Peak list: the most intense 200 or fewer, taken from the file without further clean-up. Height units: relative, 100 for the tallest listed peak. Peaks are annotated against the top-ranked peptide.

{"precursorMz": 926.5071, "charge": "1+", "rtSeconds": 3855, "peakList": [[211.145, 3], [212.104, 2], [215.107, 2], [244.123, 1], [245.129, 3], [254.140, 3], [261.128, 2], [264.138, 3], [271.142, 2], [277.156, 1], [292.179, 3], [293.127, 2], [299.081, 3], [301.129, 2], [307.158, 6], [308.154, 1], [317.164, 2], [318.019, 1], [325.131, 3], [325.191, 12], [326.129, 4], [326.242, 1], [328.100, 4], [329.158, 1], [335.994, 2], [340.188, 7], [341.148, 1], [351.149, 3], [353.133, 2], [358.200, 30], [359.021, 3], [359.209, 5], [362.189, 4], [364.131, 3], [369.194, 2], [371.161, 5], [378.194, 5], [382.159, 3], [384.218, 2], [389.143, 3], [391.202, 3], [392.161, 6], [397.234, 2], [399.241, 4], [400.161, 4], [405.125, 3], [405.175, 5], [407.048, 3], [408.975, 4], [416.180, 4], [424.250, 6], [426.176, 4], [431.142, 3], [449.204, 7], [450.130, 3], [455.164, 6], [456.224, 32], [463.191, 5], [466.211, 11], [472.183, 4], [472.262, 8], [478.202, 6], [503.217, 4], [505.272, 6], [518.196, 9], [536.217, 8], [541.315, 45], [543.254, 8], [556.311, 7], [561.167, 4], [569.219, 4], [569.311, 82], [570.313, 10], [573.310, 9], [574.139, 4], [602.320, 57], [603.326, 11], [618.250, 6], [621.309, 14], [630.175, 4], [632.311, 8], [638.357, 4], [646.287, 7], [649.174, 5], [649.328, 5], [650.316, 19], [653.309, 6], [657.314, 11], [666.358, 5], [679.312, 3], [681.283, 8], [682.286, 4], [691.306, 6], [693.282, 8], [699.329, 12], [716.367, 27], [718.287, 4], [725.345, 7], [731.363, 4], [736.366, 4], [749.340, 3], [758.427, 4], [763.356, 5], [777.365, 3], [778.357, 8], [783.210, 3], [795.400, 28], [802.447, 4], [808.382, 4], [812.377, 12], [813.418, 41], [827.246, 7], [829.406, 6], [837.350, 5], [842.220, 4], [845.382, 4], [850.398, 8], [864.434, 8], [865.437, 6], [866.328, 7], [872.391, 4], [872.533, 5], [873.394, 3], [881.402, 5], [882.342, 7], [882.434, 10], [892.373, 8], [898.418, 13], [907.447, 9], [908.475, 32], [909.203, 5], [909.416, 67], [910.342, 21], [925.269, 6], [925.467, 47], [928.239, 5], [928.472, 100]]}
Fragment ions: 358.20 y3 +PEL; 505.27 y4 +F; 602.32 y5 +P; 716.37 y6 +N; 813.42 y7 +P; 211.15 b2 +IP; 325.19 b3 +N; 569.31 b5 +PF; 666.36 b6 +P; 795.40 b7 +E; 340.19 y3-H2O; 699.33 y6-NH3; 649.33 b6-NH3; 541.32 a5; 908.48 precursor-H2O; 456.22 internal PNPF; 359.21 y3 iso1; 570.31 b5 iso1; 603.33 y5 iso1
First choice: IPNPFPEL
Estimated confidence: almost certain, 99%
Also possible: none
Chemical formula: C45H67N9O12 | Calculated monoisotopic mass: 925.4909 Da | Precursor neutral mass: 925.500 Da | Order not fixed by the main ion series: none

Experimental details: The sample material stems from Homo sapiens. Sample details: material: pancreatic islets; clinical group: non-diabetic donor; treatment: none (untreated); extract: HLA class I-bound peptides (W6/32 immunoprecipitation). Which protease was used? None; the peptides were measured undigested. Spectrometer: timsTOF SCP.